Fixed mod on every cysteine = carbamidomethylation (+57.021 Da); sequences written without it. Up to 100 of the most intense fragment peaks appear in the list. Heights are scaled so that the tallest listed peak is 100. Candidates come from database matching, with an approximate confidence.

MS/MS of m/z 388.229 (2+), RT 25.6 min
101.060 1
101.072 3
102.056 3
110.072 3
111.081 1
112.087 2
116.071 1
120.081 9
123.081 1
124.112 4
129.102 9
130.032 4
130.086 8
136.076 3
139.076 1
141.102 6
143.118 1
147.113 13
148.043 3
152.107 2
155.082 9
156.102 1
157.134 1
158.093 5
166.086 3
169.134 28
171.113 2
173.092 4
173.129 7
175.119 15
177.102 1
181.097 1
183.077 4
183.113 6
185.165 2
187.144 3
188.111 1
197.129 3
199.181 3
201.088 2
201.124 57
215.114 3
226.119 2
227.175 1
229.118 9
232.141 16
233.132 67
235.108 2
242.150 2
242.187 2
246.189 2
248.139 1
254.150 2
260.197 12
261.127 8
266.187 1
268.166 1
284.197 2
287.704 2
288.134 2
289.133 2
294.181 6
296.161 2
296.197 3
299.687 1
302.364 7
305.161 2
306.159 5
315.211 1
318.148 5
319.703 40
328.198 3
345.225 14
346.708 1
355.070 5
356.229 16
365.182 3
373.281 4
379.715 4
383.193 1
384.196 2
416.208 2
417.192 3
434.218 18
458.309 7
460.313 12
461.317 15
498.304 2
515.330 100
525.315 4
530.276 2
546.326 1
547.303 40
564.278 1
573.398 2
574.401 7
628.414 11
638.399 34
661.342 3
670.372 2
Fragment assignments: {"515.330": "y5", "233.132": "a2", "232.141": "y2", "356.229": "precursor-CH4SO++", "175.119": "y1", "345.225": "y3", "628.414": "y6", "261.127": "b2", "458.309": "y4", "318.148": "b3", "158.093": "y1-NH3", "379.715": "precursor-NH3++", "215.114": "y2-NH3", "328.198": "y3-NH3", "197.129": "b2-CH4SO", "498.304": "y5-NH3", "254.150": "b3-CH4SO", "284.197": "IGL internal", "112.087": "imm(R-NH3)"}
Call: M[Oxidation]IGLLGR - 99%
PTMs: oxidation on M1 | Chemical formula: C33H62N10O9S | Calculated monoisotopic mass: 774.4422 Da | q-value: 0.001 | Species: Legionella pneumophila

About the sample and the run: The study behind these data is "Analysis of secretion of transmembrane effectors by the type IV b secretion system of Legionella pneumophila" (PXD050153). Sample origin: Legionella pneumophila. Protease: trypsin. Precursors were fragmented using HCD; instrument: Q Exactive.